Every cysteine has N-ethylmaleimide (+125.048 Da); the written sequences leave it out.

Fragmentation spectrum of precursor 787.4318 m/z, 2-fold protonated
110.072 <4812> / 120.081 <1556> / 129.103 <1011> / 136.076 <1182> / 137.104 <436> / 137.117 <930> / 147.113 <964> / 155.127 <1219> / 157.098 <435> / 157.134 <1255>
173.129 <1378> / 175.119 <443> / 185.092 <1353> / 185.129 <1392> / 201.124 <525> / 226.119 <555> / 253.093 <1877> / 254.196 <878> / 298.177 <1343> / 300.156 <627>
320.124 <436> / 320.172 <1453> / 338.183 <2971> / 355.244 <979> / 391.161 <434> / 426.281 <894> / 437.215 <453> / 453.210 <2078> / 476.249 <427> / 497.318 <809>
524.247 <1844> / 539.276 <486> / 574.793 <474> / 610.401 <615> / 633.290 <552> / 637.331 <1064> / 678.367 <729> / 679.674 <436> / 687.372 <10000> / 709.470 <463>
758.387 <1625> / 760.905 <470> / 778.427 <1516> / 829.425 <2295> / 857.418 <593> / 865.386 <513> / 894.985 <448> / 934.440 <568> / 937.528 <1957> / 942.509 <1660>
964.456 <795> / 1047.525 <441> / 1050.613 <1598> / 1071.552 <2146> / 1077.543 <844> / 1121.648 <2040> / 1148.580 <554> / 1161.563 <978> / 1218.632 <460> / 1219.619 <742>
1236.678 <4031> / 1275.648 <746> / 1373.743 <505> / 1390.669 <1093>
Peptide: SLHDALCVLAATVK[Label:13C(6)15N(2)]
Reliability: near certain
Modifications: a heavy SILAC label on K14
Mass error: +4.1 ppm
Matched intensity: 69%
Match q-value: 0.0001
Protein's organism: Drosophila melanogaster
Stretches of unproven order: S1-L2
Explained peaks: {"155.127": "y1", "254.196": "y2", "355.244": "y3", "426.281": "y4", "497.318": "y5", "610.401": "y6", "709.470": "y7", "937.528": "y8", "1050.613": "y9", "1121.648": "y10", "1236.678": "y11", "1373.743": "y12", "687.372": "y12++", "201.124": "b2", "338.183": "b3", "453.210": "b4", "524.247": "b5", "637.331": "b6", "865.386": "b7", "964.456": "b8", "1077.543": "b9", "539.276": "b9++", "1148.580": "b10", "574.793": "b10++", "1219.619": "b11", "137.117": "y1-H2O", "678.367": "y12-H2O++", "320.172": "b3-H2O", "173.129": "a2", "778.427": "p-H2O++", "157.134": "int. AL-CO", "185.129": "int. AL", "253.093": "int. HD", "300.156": "int. DAL", "437.215": "int. LHDA", "110.072": "immonium H"}

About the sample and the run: The sample originates from Drosophila melanogaster. The study asks how the E3 ubiquitin ligase Hakai contributes to the m6A mRNA methyltransferase complex in Drosophila S2R+ cells. Proteome analyses compared Hakai-depleted cells with lacZ dsRNA control cells using SILAC forward and reverse label swaps, and label-free proteomes were acquired for control knockdowns. The sample: strain: S2R+; material: cells; silac mix: Hakai knockdown (heavy) vs lacZ control knockdown (light), forward. The digestion used trypsin. Acquired on Q Exactive Plus with HCD.